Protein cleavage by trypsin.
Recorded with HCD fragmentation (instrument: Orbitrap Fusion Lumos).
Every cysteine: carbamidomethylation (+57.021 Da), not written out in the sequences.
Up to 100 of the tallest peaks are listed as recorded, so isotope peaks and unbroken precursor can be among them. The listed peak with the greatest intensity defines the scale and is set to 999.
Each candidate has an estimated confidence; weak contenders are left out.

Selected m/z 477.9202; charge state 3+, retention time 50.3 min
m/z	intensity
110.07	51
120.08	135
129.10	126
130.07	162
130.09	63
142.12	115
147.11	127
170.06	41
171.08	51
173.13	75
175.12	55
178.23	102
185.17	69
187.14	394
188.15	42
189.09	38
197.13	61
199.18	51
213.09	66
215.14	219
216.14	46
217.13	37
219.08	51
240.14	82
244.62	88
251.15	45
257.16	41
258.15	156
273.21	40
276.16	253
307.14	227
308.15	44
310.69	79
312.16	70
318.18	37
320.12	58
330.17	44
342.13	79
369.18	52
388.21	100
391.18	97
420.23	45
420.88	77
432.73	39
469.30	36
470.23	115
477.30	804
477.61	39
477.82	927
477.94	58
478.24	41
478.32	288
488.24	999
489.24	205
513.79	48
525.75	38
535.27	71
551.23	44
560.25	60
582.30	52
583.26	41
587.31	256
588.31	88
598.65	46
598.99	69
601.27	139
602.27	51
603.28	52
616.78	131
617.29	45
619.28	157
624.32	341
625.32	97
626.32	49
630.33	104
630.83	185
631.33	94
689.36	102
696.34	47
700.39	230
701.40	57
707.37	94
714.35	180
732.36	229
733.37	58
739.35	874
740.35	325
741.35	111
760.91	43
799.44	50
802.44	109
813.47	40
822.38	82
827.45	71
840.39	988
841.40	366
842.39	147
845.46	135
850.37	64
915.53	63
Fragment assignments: [(147.11, "y1"), (276.16, "y2"), (391.18, "y3"), (587.31, "y5"), (700.39, "y6"), (813.47, "y7"), (258.15, "b2"), (488.24, "b4"), (244.62, "b4++"), (619.28, "b5"), (732.36, "b6"), (845.46, "b7"), (129.10, "y1-H2O"), (130.09, "y1-NH3"), (130.07, "y2-NH3++"), (240.14, "b2-H2O"), (369.18, "b3-H2O"), (470.23, "b4-H2O"), (601.27, "b5-H2O"), (714.35, "b6-H2O"), (827.45, "b7-H2O"), (312.16, "internal VPD"), (342.13, "internal PDE"), (489.24, "b4 isotope"), (588.31, "y5 isotope"), (602.27, "b5-H2O isotope"), (733.37, "b6 isotope")]
Best hit: EKETMIIVPDEK (prob. 99%)
PTMs: none | Formula: C62H106N14O22S | Mass error: +4.2 ppm
Probable co-eluting peptide: ITDFGLCK (2+), giving b2 215.14, y2 307.14, y3 420.23, y5 624.32, y6 739.35, y7 840.39